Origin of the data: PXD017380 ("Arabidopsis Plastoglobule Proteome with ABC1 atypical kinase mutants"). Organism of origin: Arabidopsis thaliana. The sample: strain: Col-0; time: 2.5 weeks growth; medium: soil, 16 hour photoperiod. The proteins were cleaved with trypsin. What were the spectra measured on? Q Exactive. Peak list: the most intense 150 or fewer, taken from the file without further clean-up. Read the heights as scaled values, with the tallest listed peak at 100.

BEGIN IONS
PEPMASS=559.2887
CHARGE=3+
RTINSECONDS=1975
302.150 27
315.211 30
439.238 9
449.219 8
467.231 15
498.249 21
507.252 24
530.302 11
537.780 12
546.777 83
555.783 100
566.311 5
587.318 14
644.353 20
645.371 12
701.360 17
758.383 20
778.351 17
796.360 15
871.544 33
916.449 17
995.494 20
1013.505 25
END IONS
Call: ATFFVPPGTGGGGGGTPAK
ID confidence: 90%
PTMs: none | Calculated monoisotopic mass: 1674.8366 Da | Mass error: +4.6 ppm | Cleavages seen: 7 of 18 | Cleavage: one end was not made by the enzyme
Interpreted peaks:
587.32 y7
701.36 y9
758.38 y10
916.45 y12
1013.51 y13
507.25 y13++
555.78 y14++
467.23 b4
995.49 y13-H2O
498.25 y13-H2O++
546.78 y14-H2O++
302.15 b3-H2O
449.22 b4-H2O
439.24 a4